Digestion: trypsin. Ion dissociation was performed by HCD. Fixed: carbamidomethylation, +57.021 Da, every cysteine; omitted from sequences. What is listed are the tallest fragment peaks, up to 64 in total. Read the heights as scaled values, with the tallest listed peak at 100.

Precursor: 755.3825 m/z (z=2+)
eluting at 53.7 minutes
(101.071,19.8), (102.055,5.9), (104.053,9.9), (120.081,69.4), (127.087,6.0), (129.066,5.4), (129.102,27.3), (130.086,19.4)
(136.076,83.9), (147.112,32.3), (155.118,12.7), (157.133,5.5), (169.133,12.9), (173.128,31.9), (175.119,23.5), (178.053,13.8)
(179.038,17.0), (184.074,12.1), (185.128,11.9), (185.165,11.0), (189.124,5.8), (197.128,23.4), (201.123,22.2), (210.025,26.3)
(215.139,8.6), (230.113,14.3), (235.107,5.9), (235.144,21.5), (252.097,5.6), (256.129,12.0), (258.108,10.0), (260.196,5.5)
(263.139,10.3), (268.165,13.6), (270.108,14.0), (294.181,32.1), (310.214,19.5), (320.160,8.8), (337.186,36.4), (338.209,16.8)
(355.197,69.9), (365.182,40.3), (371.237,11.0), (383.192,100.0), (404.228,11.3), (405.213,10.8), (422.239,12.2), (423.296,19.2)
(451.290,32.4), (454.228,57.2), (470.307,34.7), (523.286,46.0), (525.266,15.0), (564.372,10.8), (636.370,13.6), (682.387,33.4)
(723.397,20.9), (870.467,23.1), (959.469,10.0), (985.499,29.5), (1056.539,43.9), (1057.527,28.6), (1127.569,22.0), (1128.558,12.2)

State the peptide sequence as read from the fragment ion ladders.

Precursor m/z 755.3825, charge 2+, neutral mass 1508.750 Da.

With water plus a proton (19.018) as the starting point, the y ladder from the C-terminus reads:
y1 147.112: +128.094 = K
y2 294.181: +147.069 = F
y3 422.239: +128.058 = Q
y4 523.286: +101.047 = T
y5 636.370: +113.084 = L/I
y6 723.397: +87.027 = S
y7 870.467: +147.070 = F
y8 985.499: +115.032 = D
y9 1056.539: +71.040 = A
y10 1127.569: +71.030 = A
Step from the last y ion to MH+: 382.19 = a stretch that the mass alone does not identify

b series | from N-terminus | start H+ (1.007):
b(n) 270.108: +269.101 = a stretch that the mass alone does not identify
b(n) 383.192: +113.084 = L/I
b(n) 454.228: +71.036 = A
b(n) 525.266: +71.038 = A

From these steps alone: <269.101>LAADFSLTQFK. Any L could be I.

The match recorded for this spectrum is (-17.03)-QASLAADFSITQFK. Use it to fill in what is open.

269.101 Da is (-17.03)-QAS, whose residues add up to 269.101.
Its calculated mass is 1508.751 Da, and the precursor gives 1508.750.

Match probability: 0.99
Peaks accounted for:
| m/z | ion |
|---|---|
| 383.192 | b4 |
| 355.197 | a4 |
| 120.081 | imm. F |
| 454.228 | b5 |
| 523.286 | y4 |
| 1056.539 | y9 |
| 365.182 | b4-H2O |
| 147.112 | y1 |
| 294.181 | y2 |
| 173.128 | int SL-CO |
| 985.499 | y8 |
| 129.102 | y1-H2O |
| 197.128 | int IT-H2O |
| 870.467 | y7 |
| 201.123 | int SL |
| 1127.569 | y10 |
| 723.397 | y6 |
| 101.071 | imm. Q |
| 130.086 | y1-NH3 |
| 525.266 | b6 |
| 230.113 | int TQ |
| 270.108 | b3 |
| 636.370 | y5 |
| 422.239 | y3 |
| 185.128 | int LA |
| 404.228 | y3-H2O |
| 405.213 | y3-NH3 |
| 258.108 | int AAD |
| 215.139 | int IT |
| 235.107 | int FS |
| 252.097 | b3-H2O |
| 157.133 | int LA-CO |